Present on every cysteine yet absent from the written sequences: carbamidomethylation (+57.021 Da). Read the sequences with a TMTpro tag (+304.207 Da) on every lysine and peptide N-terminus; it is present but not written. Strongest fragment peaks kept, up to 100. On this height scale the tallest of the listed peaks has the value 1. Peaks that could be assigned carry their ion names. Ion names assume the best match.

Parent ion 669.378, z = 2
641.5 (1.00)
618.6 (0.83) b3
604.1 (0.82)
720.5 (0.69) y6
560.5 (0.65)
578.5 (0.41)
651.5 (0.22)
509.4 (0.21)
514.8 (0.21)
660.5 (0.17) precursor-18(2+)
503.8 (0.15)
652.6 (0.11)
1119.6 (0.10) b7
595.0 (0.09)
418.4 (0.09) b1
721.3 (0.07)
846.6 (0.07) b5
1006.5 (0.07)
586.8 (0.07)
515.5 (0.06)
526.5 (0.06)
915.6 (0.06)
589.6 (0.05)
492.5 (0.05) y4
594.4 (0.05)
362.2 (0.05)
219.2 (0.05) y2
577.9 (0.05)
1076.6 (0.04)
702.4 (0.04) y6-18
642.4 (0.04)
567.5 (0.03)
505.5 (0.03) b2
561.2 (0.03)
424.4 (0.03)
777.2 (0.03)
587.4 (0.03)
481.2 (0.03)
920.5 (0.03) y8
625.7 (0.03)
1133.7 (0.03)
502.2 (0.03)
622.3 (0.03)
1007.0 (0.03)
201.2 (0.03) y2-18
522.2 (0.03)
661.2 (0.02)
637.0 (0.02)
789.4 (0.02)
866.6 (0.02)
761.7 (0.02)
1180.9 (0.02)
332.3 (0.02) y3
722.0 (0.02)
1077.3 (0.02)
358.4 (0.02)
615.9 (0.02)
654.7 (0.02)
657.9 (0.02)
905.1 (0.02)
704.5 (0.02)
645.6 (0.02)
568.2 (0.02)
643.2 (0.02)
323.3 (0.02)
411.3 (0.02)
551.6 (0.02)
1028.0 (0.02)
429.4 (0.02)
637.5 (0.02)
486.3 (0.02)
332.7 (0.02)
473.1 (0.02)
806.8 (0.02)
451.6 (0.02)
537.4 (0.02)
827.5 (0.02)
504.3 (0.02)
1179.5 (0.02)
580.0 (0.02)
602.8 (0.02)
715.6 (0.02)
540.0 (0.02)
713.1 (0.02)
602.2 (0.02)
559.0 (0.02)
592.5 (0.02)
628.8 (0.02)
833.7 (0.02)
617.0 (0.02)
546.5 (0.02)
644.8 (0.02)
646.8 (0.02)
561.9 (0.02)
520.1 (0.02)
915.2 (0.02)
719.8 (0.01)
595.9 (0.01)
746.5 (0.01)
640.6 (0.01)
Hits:
1) ISIPMCLSL: secure, 99%
Elemental formula: C53[13C]7H105N11[15N]2O16S2
Bonds covered: 6 of 8
Source protein: Neutral alpha-glucosidase AB (Ganab, Q8BHN3)
Residues: 628-636
Taxon: Mus musculus
Specificity: one end was not made by the enzyme
Order not fixed by the main ion series: P4-M5, S8-L9

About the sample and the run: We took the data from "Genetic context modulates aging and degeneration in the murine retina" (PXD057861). The sample material stems from Mus musculus. Proteomics part of a multi-omics study of retinal aging across nine genetically diverse mouse strains (C57BL/6J, 129S1/SvImJ, NZO/HlLtJ, WSB/EiJ, CAST/EiJ, PWK/PhJ, NOD/ShiLtJ, A/J, BALB/cJ) at 4, 12 and 18+ months in both sexes. Retinal samples were randomized into TMTpro 16-plex multiplexes with a pooled carrier channel, so each run mixes strains and ages. Proteins were cut into peptides with trypsin. Instrument and fragmentation method: Orbitrap Eclipse, CID. Low-resolution MS/MS; allow 0.5 m/z on fragment masses.